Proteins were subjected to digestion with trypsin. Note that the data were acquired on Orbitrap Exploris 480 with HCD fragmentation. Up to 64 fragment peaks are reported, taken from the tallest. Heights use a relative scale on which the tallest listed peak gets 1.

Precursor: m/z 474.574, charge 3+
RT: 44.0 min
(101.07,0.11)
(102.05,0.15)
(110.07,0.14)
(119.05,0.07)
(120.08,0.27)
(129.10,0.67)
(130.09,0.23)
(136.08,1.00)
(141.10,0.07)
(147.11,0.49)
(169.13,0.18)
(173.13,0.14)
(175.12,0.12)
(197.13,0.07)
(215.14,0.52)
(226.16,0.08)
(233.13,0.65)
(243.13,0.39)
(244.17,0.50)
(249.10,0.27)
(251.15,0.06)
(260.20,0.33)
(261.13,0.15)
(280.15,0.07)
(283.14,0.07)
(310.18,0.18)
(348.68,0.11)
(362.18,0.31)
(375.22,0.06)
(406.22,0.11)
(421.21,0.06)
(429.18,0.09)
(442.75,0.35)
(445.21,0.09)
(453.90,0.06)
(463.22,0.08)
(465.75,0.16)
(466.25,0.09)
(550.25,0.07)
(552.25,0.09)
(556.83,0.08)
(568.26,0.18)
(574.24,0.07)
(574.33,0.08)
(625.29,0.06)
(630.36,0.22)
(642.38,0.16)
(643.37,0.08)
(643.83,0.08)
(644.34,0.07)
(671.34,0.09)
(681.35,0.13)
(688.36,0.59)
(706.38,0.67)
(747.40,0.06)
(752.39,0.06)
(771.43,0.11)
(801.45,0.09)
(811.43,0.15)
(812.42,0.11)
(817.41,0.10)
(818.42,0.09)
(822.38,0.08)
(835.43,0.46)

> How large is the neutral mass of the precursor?
Evaluating 3 × (m/z − 1.00728) gives 1420.700 Da.

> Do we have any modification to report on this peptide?
No, none.

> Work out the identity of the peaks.
101.07 imm Q, 102.05 imm E, 110.07 imm H, 129.10 y1-H2O, 130.09 y1-NH3, 136.08 imm Y, 147.11 y1, 310.18 y2, 362.18 b6-H2O++, 421.21 y3-H2O, 550.25 y4-H2O, 568.26 y4, 681.35 y5, 752.39 y6

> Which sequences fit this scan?
YLHQQALEEYK
ID confidence: 99%

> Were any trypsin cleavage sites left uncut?
Zero.

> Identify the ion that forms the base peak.
That's imm Y at m/z 136.08, in other words the immonium ion of tyrosine.

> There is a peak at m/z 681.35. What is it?
m/z 681.35 is labelled y5, which refers to the last 5 residues (LEEYK), charge 1+.

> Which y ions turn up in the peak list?
y1, y2, y4, y5 and y6.